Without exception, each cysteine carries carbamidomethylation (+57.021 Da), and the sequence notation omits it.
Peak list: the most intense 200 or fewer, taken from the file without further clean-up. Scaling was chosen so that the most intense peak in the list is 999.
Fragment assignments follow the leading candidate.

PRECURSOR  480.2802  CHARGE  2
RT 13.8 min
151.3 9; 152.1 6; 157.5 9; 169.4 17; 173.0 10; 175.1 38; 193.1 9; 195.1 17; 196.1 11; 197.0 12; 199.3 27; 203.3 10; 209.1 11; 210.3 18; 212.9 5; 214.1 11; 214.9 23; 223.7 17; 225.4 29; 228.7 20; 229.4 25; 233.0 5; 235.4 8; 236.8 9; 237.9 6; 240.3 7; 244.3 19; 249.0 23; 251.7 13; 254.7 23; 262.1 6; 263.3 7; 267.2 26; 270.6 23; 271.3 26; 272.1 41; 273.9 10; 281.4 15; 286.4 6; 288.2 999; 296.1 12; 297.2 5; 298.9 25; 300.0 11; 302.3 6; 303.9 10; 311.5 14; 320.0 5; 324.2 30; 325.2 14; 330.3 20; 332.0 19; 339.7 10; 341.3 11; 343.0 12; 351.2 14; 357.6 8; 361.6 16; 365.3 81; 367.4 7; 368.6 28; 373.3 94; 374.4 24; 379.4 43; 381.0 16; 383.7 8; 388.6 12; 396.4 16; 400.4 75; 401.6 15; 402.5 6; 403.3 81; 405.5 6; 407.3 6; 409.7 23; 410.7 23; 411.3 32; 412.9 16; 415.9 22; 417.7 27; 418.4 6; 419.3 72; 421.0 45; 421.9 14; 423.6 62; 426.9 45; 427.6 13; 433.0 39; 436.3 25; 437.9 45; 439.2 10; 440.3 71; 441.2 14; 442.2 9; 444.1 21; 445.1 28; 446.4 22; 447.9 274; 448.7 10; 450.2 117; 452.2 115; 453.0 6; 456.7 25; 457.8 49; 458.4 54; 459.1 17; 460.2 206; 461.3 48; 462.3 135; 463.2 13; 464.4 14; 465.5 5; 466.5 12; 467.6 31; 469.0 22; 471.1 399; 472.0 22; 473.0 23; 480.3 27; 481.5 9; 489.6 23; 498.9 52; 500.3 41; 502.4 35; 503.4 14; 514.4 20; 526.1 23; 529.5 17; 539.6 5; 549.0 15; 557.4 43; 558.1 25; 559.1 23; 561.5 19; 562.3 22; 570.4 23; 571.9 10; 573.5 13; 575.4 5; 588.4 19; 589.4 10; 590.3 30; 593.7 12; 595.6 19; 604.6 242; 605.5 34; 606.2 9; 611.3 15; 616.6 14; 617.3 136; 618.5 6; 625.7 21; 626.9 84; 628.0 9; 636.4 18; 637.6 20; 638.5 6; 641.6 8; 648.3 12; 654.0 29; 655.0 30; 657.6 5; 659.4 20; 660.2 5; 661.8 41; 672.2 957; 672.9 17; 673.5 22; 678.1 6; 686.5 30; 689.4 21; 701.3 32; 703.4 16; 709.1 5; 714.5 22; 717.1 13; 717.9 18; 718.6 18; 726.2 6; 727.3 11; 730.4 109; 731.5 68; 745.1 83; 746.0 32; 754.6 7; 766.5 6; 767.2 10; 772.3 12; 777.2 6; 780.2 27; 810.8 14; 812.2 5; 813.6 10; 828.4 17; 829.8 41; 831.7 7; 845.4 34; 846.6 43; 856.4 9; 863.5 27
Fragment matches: 175.1 y1 +R; 288.2 y2 +L; 403.3 y3 +D; 617.3 y5 +DV; 745.1 y6 +K; 373.3 y6++; 672.2 b6; 440.3 b4-H2O; 471.1 precursor-H2O++; 441.2 b4-H2O 13C; 746.0 y6 13C
Best match: LTKDVDLR (high)
Modifications: none; Formula: C41H74N12O14; Calculated mass: 958.5447 Da; Precursor mass error: +1.1 ppm; Share of listed intensity explained: 38%; Organism: Trichococcus patagoniensis; Order not shown by the fragments: L1-T2, D4-V5

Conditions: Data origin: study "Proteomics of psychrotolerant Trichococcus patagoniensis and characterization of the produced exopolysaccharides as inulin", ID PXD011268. The specimen is from Trichococcus patagoniensis. Sample details: strain: DSM 18806T; material: cells; treatment: growth at 30 °C; extract: French press lysate, in-gel tryptic digest; fraction: gel slice d. Digestion enzyme: trypsin. Acquisition: CID on LTQ Orbitrap. MS2 resolution: low (0.5 m/z tolerance).